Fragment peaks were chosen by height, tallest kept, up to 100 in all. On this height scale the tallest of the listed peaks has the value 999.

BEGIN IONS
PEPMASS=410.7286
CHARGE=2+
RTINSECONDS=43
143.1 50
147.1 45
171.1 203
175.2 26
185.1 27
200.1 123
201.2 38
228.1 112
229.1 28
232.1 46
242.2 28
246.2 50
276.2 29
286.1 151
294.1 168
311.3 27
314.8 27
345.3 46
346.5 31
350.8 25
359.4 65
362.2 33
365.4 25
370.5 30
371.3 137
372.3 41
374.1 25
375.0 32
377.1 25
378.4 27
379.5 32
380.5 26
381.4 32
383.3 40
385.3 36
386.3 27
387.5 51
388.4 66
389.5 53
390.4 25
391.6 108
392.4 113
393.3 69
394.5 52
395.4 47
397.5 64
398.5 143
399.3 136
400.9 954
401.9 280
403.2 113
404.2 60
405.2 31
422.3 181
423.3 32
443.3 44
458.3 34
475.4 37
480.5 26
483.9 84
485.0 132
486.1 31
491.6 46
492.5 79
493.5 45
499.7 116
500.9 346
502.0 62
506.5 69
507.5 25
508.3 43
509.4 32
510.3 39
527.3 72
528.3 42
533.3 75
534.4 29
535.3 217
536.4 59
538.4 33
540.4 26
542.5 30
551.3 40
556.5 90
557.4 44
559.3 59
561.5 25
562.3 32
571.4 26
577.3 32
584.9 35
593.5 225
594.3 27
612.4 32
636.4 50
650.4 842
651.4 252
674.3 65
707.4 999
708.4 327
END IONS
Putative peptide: LGDIQFK, probability 0.99
Molecular formula: C38H61N9O11
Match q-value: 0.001
Measured neutral mass: 819.443 Da
Stretches of unproven order: none
Peak annotations: 143.1 (a2); 147.1 (y1); 171.1 (b2); 286.1 (b3); 294.1 (y2); 422.3 (y3); 423.3 (y3 isotope); 527.3 (b5); 535.3 (y4); 536.4 (y4 isotope); 650.4 (y5); 651.4 (y5 isotope); 674.3 (b6); 707.4 (y6); 708.4 (y6 isotope)

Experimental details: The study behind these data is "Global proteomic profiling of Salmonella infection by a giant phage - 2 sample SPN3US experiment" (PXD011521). Digestion of the proteins employed trypsin. Analysis was carried out on LTQ Orbitrap Velos. The fragment scans are low resolution (about ±0.5 m/z).